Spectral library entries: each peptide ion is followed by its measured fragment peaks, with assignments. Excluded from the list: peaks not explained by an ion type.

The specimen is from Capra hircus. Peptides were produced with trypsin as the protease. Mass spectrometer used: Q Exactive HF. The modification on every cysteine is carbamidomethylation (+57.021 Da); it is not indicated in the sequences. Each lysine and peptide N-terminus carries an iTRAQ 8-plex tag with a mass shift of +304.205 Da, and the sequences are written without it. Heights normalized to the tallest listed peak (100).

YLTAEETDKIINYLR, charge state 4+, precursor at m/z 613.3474
102.055 33 E immonium
136.076 33 Y immonium
173.093 22 int TA
175.119 33 y(1)
201.088 14 int AE
259.094 13 int EE
288.203 10 y(2)
440.278 28 a(1)
468.270 100 b(1)
565.310 41 y(4)
581.355 40 b(2)
664.391 42 b(3)-H2O
678.392 43 y(5)
682.408 16 b(3)
753.441 17 b(4)
791.475 28 y(6)
Confidence: confident, 99%

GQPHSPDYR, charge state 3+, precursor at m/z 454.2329
101.071 15 Q immonium
110.071 53 H immonium
112.087 6 R-NH3 immonium
136.076 16 Y immonium
157.097 5 int SP-CO
158.093 8 y(1)-NH3
175.119 27 y(1)
185.093 3 int SP
207.123 23 int PH-CO
213.088 8 int PD
225.099 5 int HS
235.119 18 int PH
300.121 4 int SPD
321.157 13 y(2)-NH3
338.182 100 y(2)
354.189 4 b(4)-NH3++
362.230 52 b(1)
462.294 21 a(2)
473.263 9 b(2)-NH3
490.289 64 b(2)
503.265 3 b(7)-H2O++
533.233 4 y(4)-NH3
550.264 11 y(4)
587.340 3 b(3)
637.298 16 y(5)
774.351 8 y(6)
Confidence: confident, 99%

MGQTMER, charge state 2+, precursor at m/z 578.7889
101.071 9 Q immonium
102.055 6 E immonium
104.053 29 M immonium
112.087 16 R-NH3 immonium
158.092 19 y(1)-NH3
175.119 100 y(1)
287.135 29 y(2)-NH3
304.163 9 y(2)
408.255 8 a(1)
418.175 22 y(3)-NH3
435.200 11 y(3)
436.249 36 b(1)
493.270 16 b(2)
518.240 3 y(4)-H2O
519.227 9 y(4)-NH3
536.249 12 y(4)
593.337 7 a(3)
621.329 29 b(3)
647.283 8 y(5)-NH3
664.308 11 y(5)
694.380 6 a(4)
704.363 11 b(4)-H2O
721.330 56 y(6)
722.375 19 b(4)
982.453 4 b(6)
Confidence: confident, 99%

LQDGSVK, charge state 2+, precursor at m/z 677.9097
101.071 8 Q immonium
390.299 27 a(1)
418.294 100 b(1)
451.314 77 y(1)
518.356 11 a(2)
546.351 38 b(2)
550.381 19 y(2)
637.419 9 y(3)
661.381 62 b(3)
694.438 37 y(4)
718.405 12 b(4)
787.420 31 b(5)-H2O
805.434 23 b(5)
809.451 9 y(5)
876.510 14 a(6)
886.493 11 b(6)-H2O
904.509 15 b(6)
919.530 10 y(6)-H2O
920.493 11 y(6)-NH3
937.521 15 y(6)
Confidence: confident, 99%

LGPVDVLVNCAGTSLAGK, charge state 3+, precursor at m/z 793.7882
133.043 12 C(cam) immonium
305.211 17 intact tag
418.294 52 b(1)
451.316 29 y(1)
475.315 22 b(2)
508.334 51 y(2)
579.374 57 y(3)
671.432 15 b(4)
779.488 13 y(5)
786.464 100 b(5)
885.536 78 b(6)
998.614 84 b(7)
1097.686 21 b(8)
Confidence: confident, 99%

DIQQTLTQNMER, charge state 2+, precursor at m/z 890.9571
101.071 8 Q immonium
112.088 6 R-NH3 immonium
175.119 40 y(1)
230.115 8 int QT
420.235 100 b(1)
533.323 9 b(2)
549.246 9 y(4)
661.374 16 b(3)
677.304 8 y(5)
778.361 6 y(6)
789.443 6 b(4)
992.482 8 y(8)
1120.543 12 y(9)
1231.569 7 y(10)-NH3
1248.606 18 y(10)
1361.704 25 y(11)
Confidence: confident, 99%